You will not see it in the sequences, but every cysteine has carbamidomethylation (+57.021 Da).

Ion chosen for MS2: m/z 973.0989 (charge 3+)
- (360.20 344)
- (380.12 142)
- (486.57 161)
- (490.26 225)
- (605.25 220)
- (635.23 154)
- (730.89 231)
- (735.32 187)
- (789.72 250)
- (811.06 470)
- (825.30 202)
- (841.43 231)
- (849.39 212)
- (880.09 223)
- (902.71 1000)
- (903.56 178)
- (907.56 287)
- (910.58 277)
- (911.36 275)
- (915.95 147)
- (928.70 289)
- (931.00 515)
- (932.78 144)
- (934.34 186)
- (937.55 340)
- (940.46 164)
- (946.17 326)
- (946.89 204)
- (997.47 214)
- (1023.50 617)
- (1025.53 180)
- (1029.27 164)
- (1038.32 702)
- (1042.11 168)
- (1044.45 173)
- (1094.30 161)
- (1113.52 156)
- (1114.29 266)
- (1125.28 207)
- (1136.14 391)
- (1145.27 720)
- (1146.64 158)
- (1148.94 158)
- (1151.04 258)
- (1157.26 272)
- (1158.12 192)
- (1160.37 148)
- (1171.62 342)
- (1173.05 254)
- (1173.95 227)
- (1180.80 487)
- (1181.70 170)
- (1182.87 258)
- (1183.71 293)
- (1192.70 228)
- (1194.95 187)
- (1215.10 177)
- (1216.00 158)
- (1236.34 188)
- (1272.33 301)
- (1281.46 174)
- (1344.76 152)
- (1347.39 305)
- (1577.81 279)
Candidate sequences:
* [+27.9949]-VPFDAATLHTSTAM[+15.9949]AAQHGMDDDGTGQK [0.50]
Neutral mass: 2916.275 Da
Ion assignments:
- (360.20 344) unknown
- (380.12 142) unknown
- (486.57 161) unknown
- (490.26 225) y5
- (605.25 220) y6
- (635.23 154) b12^2
- (730.89 231) unknown
- (735.32 187) b14-H2O^2
- (789.72 250) y15^2
- (811.06 470) y24^3
- (825.30 202) y16^2 or b8-H2O
- (841.43 231) unknown
- (849.39 212) unknown
- (880.09 223) unknown
- (902.71 1000) unknown
- (903.56 178) unknown
- (907.56 287) unknown
- (910.58 277) unknown
- (911.36 275) unknown
- (915.95 147) unknown
- (928.70 289) unknown
- (931.00 515) y27^3
- (932.78 144) unknown
- (934.34 186) unknown
- (937.55 340) unknown
- (940.46 164) unknown
- (946.17 326) unknown
- (946.89 204) unknown
- (997.47 214) unknown
- (1023.50 617) y10
- (1025.53 180) unknown
- (1029.27 164) unknown
- (1038.32 702) y20^2
- (1042.11 168) b20^2
- (1044.45 173) unknown
- (1094.30 161) y21^2
- (1113.52 156) unknown
- (1114.29 266) unknown
- (1125.28 207) unknown
- (1136.14 391) y22-H2O^2
- (1145.27 720) y22^2
- (1146.64 158) unknown
- (1148.94 158) unknown
- (1151.04 258) unknown
- (1157.26 272) b22^2
- (1158.12 192) unknown
- (1160.37 148) y11
- (1171.62 342) y23-H2O^2
- (1173.05 254) unknown
- (1173.95 227) unknown
- (1180.80 487) y23^2
- (1181.70 170) unknown
- (1182.87 258) unknown
- (1183.71 293) unknown
- (1192.70 228) unknown
- (1194.95 187) unknown
- (1215.10 177) unknown
- (1216.00 158) unknown
- (1236.34 188) unknown
- (1272.33 301) unknown
- (1281.46 174) unknown
- (1344.76 152) unknown
- (1347.39 305) y26^2
- (1577.81 279) y15

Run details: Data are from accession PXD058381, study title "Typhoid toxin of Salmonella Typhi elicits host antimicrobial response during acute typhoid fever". Species of origin: Homo sapiens. Experimental condition: material: blood plasma, immunodepleted of 14 abundant proteins. Cleaved with trypsin. Mass spectrometer LTQ Orbitrap Elite, fragmentation CID. The fragment scans are low resolution (about ±0.5 m/z).